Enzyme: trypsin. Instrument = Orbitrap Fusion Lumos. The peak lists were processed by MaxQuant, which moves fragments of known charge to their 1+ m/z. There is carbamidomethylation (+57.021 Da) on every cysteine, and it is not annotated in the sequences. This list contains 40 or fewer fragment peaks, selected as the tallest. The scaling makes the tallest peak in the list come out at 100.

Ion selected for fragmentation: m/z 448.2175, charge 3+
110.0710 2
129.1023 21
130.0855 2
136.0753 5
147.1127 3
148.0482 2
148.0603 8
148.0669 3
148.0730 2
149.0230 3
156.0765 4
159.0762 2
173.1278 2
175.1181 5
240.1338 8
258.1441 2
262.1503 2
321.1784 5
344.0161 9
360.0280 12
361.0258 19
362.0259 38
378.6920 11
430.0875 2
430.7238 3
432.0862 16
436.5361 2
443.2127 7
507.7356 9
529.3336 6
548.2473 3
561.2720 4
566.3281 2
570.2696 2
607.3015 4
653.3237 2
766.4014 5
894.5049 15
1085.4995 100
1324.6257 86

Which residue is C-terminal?
It is arginine (R).

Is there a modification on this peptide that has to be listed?
No, none.

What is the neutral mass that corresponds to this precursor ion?
Neutral mass = 3 × (m/z − 1.00728) = 1341.631 Da.

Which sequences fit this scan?
EKAEEDRYFR (99%)

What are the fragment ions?
imm. Y	136.0753
y1	175.1181
b2-H2O	240.1338
b2	258.1441
y4++	321.1784
y5++	378.6920
y6++	443.2127
y7++	507.7356
y9++	607.3015
y8	1085.4995

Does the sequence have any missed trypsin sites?
The count is 2, after K2 and R7.

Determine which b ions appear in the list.
b2.